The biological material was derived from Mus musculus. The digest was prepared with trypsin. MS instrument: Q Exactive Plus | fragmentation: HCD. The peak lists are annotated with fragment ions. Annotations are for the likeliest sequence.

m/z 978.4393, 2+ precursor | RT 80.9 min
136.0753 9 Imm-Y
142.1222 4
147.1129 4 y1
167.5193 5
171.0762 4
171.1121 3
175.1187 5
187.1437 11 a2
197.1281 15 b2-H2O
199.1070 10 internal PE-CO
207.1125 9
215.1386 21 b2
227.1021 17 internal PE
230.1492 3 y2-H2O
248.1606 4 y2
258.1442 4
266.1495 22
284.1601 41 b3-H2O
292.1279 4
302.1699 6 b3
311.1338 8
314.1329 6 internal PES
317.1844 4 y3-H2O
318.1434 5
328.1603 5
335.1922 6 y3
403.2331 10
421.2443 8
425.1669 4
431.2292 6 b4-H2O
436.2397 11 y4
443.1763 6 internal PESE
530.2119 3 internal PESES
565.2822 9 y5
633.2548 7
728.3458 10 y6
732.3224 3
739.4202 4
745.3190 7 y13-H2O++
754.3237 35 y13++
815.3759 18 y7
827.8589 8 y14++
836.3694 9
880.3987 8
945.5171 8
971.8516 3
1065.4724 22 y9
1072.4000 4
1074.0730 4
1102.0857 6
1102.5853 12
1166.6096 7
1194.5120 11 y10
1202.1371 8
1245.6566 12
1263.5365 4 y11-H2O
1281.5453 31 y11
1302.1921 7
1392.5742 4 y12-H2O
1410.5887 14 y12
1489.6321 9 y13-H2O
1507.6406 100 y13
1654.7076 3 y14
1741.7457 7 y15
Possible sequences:
1) ITSFPESESYSYETSTK (99%)
Calculated mass: 1954.8684 Da
Explained intensity: 70%
Cleavages seen: 14 of 16
Protein: Microtubule-associated protein 1B (Map1b, P14873)
Position in protein: 2010-2026
Neutral mass: 1954.864 Da